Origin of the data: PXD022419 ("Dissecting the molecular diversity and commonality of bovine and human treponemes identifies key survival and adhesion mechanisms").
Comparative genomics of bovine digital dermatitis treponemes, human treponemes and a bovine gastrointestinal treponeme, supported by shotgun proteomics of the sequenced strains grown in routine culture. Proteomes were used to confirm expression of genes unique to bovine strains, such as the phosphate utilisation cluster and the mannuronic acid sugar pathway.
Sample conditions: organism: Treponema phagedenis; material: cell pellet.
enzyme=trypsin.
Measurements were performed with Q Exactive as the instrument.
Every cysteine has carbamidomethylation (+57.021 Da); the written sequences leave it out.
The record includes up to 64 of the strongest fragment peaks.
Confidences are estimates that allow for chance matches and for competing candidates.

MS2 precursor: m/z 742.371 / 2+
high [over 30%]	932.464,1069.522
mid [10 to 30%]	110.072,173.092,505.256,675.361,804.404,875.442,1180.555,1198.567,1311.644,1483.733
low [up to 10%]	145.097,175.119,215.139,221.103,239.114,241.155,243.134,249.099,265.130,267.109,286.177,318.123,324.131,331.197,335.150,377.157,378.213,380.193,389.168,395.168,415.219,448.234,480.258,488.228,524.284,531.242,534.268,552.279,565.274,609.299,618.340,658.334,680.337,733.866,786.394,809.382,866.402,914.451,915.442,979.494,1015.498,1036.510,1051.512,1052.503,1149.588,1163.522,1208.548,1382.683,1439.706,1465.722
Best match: TAIEHGAEGIGLCR, 99%
Elemental formula: C61H102N20O21S; Theoretical neutral mass: 1482.7249 Da; Share of listed intensity explained: 93%; Bonds covered: 13 of 13; Precursor neutral mass: 1482.727 Da
Peak assignments:
y1 175.12
y2 335.15
y3 448.23
y4 505.26
y5 618.34
y6 675.36
y7 804.40
y8 875.44
y9 932.46
y10 1069.52
y11 1198.57
y12 1311.64
y13 1382.68
b2 173.09
b3 286.18
b4 415.22
b5 552.28
b6 609.30
b7 680.34
b8 809.38
b9 866.40
b10 979.49
b11 1036.51
b12 1149.59
y2-NH3 318.12
y4-NH3 488.23
y6-NH3 658.33
y7-H2O 786.39
y9-H2O 914.45
y9-NH3 915.44
y10-H2O 1051.51
y10-NH3 1052.50
y11-H2O 1180.56
b5-H2O 534.27
a2 145.10
a5 524.28
precursor 1483.73
int IE-CO 215.14
int EH-CO 239.11
int IE 243.13
int EH-H2O 249.10
int EH 267.11
int EHG 324.13
int IEH 380.19
int EHGA 395.17
imm. H 110.07